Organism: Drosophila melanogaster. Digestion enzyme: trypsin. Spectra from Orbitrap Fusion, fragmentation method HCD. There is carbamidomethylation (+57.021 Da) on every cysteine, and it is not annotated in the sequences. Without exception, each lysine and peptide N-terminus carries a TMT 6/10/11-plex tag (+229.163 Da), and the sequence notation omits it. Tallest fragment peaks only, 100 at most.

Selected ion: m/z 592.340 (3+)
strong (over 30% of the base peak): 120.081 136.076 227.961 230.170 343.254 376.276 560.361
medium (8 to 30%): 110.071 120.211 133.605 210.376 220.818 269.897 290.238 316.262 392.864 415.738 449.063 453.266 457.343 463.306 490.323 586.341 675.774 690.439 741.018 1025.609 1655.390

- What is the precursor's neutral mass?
  1773.998 Da, where the mass equals 3 times (m/z − 1.00728).

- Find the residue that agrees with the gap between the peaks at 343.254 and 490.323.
  Gap: 147.069 | Match: phenylalanine (F) | Residue mass: 147.068

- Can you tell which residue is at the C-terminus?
  That is lysine (K).

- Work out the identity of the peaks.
  376.28 [y1 +K], 463.31 [y2 +S], 560.36 [y3 +P], 343.25 [b1 +I], 490.32 [b2 +F], 690.44 [b4 +IS], 586.34 [precursor-H2O 3+], 120.08 [Imm-F], 136.08 [Imm-Y], 230.17 [intact tag]

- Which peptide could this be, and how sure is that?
  IFISNTFYPSK, 0.90

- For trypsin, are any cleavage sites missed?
  It has none.

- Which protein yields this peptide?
  Brahma-associated protein of 60 kDa (Bap60, Q9VYG2), residues 186 to 196.

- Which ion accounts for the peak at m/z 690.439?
  m/z 690.439 is due to b4, that is, the first 4 residues (IFIS), charge 1+.

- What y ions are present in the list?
  y1, y2 and y3.